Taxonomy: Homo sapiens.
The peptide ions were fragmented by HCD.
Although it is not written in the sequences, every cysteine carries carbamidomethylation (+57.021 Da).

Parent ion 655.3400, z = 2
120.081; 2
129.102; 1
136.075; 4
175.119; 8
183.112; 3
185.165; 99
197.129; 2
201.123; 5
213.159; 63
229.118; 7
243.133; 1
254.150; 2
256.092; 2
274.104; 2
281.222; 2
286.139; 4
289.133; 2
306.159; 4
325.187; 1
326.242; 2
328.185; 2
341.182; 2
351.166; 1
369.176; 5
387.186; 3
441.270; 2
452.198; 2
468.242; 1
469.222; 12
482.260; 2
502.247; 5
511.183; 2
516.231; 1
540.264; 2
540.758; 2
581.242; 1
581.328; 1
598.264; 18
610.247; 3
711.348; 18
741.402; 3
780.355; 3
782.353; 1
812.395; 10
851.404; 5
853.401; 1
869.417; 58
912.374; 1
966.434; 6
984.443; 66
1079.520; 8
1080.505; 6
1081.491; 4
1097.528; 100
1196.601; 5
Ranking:
1. LVLDGTIEYMR (confident)
Modified residues: none | Share of listed intensity explained: 92% | Backbone bonds with an ion: 10 of 10 | From protein: U6 snRNA-associated Sm-like protein LSm7 (LSM7, Q9UK45) | Protein positions: 46-56 | Organism: Homo sapiens | Residues the ladder does not order: none
Matched peaks: y9 1097.53, a2 185.17, y8 984.44, b2 213.16, y7 869.42, y4 598.26, y5 711.35, y3 469.22, y6 812.40, y1 175.12, y9-H2O 1079.52, internal-LD 229.12, y9-NH3 1080.51, y8-H2O 966.43, internal-LD-CO 201.12, y10 1196.60, y7-H2O 851.40, internal-LDG 286.14, immonium Y 136.08, y2 306.16, internal-LDGT 387.19, internal-VLD 328.19, b3 326.24, y2-NH3 289.13, y3-NH3 452.20, y9-NH3 2+ 540.76, y9-H2O 2+ 540.26, internal-DGT-H2O 256.09, b4 441.27, internal-DGT 274.10, internal-IE 243.13, b6-H2O 581.33, y4-NH3 581.24